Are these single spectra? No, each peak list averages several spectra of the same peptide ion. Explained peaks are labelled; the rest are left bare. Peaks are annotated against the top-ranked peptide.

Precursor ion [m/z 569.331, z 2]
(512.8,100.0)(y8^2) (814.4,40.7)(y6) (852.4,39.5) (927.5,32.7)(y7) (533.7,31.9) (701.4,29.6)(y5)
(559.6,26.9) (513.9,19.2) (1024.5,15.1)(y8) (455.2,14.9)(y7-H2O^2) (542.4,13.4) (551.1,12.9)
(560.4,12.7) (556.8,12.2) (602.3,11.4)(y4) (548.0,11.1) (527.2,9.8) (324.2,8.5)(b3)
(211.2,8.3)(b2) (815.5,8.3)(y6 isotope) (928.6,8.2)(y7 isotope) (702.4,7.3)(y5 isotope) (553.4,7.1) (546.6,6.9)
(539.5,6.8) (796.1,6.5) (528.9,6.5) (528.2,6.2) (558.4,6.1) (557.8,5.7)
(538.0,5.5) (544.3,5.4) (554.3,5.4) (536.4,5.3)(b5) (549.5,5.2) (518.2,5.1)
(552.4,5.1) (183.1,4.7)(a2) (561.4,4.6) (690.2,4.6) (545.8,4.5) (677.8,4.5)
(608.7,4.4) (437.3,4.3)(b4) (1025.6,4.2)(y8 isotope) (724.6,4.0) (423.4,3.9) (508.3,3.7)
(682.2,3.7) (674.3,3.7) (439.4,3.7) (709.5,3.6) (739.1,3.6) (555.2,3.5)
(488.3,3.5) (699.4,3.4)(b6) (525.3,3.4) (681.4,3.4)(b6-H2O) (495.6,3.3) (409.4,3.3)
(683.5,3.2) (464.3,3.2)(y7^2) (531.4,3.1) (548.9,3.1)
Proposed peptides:
- IPIIVYYEK 0.99
PTMs: none; Chemical formula: C57H88N10O14; Calculated mass: 1136.6481 Da; Matched intensity: 47%; Bond coverage: 6 of 8; Source protein: PAN2-PAN3 deadenylation complex catalytic subunit pan2 (pan2, Q09798); Position in protein: 805-813; Organism: Schizosaccharomyces pombe; Order not fixed by the main ion series: Y7-K9

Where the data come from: The analysed material came from Schizosaccharomyces pombe. MS2 fragmentation method: CID. Fragment tolerance: 0.5 m/z.